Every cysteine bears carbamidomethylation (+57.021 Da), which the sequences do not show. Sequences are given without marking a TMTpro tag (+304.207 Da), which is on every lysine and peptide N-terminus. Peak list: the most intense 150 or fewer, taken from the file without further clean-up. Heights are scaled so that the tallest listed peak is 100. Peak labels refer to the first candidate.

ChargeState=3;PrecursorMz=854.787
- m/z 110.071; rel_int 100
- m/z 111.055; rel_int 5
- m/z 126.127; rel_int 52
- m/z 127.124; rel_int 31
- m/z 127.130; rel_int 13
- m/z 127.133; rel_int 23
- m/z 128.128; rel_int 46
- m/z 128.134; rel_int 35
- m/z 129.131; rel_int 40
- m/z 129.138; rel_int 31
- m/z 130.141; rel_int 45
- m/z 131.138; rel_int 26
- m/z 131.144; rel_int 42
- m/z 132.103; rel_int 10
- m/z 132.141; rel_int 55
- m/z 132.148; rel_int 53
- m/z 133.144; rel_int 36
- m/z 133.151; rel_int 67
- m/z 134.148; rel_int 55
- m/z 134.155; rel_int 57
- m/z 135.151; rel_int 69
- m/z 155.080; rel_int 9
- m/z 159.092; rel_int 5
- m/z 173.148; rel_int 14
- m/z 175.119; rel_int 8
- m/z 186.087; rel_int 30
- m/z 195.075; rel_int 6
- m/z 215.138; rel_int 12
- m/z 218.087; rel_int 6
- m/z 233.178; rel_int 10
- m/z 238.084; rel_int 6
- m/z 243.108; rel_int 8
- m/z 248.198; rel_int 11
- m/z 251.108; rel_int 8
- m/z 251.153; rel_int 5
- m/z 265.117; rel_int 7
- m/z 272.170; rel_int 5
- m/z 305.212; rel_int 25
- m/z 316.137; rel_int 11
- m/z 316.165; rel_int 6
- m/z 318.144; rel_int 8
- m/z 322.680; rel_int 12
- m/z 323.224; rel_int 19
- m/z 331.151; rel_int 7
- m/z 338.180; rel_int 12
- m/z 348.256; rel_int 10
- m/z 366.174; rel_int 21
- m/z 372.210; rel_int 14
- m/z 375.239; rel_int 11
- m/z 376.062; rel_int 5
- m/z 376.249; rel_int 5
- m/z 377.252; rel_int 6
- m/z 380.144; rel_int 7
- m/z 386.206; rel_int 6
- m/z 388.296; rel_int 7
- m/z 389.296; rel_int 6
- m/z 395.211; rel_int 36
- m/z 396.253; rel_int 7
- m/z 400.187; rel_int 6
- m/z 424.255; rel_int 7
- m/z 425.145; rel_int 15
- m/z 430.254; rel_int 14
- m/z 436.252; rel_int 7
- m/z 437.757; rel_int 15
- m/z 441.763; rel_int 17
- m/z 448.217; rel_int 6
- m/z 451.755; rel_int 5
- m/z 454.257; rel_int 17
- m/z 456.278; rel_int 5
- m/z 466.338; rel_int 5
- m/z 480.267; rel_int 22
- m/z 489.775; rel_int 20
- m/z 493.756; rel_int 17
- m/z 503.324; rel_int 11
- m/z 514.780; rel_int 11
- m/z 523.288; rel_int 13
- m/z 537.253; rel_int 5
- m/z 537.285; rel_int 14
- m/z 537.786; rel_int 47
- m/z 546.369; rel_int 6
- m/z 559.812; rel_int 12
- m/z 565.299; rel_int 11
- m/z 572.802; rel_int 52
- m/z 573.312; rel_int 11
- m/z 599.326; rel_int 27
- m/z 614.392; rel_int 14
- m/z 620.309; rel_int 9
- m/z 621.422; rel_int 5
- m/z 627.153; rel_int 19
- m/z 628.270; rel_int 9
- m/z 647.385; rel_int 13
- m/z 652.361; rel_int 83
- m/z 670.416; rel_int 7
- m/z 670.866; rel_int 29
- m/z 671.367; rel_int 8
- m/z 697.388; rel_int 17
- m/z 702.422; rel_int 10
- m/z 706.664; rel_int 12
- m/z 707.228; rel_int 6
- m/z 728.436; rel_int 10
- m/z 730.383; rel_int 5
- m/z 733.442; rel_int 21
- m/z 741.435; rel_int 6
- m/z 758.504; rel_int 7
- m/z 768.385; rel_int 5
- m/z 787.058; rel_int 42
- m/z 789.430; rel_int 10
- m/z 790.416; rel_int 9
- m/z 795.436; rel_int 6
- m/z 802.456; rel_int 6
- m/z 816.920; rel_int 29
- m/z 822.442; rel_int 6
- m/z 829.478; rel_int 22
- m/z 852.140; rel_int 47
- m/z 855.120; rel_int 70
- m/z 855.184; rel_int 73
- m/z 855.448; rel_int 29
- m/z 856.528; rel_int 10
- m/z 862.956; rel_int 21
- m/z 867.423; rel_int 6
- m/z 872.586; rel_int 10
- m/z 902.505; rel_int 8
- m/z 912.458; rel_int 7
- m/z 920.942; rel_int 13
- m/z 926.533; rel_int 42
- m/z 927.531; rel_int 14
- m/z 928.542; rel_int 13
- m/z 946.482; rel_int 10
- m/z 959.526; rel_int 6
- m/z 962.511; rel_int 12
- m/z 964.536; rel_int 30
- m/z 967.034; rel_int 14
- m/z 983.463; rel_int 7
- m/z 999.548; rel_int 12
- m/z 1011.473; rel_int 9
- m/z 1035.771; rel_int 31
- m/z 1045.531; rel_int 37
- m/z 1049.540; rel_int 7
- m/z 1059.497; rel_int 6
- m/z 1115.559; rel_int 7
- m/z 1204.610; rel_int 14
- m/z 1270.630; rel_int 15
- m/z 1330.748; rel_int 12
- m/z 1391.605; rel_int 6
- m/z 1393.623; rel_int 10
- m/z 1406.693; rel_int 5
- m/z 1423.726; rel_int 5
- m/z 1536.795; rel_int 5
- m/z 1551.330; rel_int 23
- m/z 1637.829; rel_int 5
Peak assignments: 614.39 is y2, 728.44 is y3, 829.48 is y4, 926.53 is y5, 1204.61 is y7, 376.25 is b1, 652.36 is b3, 789.43 is b4, 395.21 is b4^2+, 902.51 is b5, 451.76 is b5^2+, 959.53 is b6, 480.27 is b6^2+, 537.29 is b7^2+, 572.80 is b8^2+, 386.21 is b4-H2O^2+, 670.87 is b10-H2O^2+, 348.26 is a1, 243.11 is internal GNA, 380.14 is internal TYD, 110.07 is imm(H), 305.21 is cleaved tag, 126.13 is tag reporter, 127.12 is tag reporter, 127.13 is tag reporter, 127.13 is tag reporter, 128.13 is tag reporter, 128.13 is tag reporter, 129.13 is tag reporter, 129.14 is tag reporter, 130.14 is tag reporter, 131.14 is tag reporter, 131.14 is tag reporter, 132.14 is tag reporter, 132.15 is tag reporter, 133.14 is tag reporter, 133.15 is tag reporter, 134.15 is tag reporter, 134.16 is tag reporter, 135.15 is tag reporter, 671.37 is b10-H2O^2+ iso1, 927.53 is y5 iso1, 928.54 is y5 iso2
Sequence: AFEHLGNALTYDPTNYK [99%]
Mods: only the fixed ones
Explained intensity: 49%
Bonds covered: 12 of 16
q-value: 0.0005
Organism: Homo sapiens
Neutral mass: 2561.339 Da
Stretches of unproven order: F2-E3, L9-T10, Y11-D12, Y16-K17

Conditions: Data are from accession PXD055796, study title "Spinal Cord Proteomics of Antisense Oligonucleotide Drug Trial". The material is from Homo sapiens. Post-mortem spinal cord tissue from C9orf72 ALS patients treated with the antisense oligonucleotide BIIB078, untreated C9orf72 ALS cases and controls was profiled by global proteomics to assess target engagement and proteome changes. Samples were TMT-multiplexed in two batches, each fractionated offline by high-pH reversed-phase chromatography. Proteins were cut into peptides with trypsin. Peptides were fragmented with HCD and the spectra were recorded on Orbitrap Astral.